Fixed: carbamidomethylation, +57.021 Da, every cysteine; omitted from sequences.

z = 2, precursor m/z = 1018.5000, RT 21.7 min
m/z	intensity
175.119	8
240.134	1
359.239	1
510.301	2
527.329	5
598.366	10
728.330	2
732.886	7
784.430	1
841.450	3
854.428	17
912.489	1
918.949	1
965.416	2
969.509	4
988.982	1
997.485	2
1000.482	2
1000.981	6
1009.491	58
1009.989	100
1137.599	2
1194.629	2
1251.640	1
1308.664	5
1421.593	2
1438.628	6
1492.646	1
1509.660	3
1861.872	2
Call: QAEGGERGGGPAGAGGEAPAALR (confidence 99%)
Modified residues: none | Formula: C82H134N30O31 | Monoisotopic mass: 2034.9831 Da | Precursor mass error: +1.1 ppm | Bond coverage: 15 of 22 | Observed mass: 2034.985 Da | Stretches of unproven order: Q1-A2, G4-E6, P11-A12, G16-E17, P19-A20, A21-L22
Explained peaks: y1 at 175.119; internal APA at 240.134; y3 at 359.239; y5-17 at 510.301; y5 at 527.329; y6 at 598.366; b7 at 728.330; y17^2 at 732.886; y8 at 784.430; y9 at 841.450; y20^2 at 854.428; y10 at 912.489; y21^2 at 918.949; y11 at 969.509; precursor-18^2 at 1009.491; precursor-17^2 at 1009.989; y13 at 1137.599; y14 at 1194.629; y15 at 1251.640; y16 at 1308.664; b17-17 at 1421.593; b17 at 1438.628; b18-17 at 1492.646; b18 at 1509.660; b22 at 1861.872

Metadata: Derived from Homo sapiens. The sample: strain: HEK293; material: cells; extract: total proteome; method: SILAC labelling; fraction: 09. Digestion of the proteins employed trypsin. Fragmentation technique: HCD.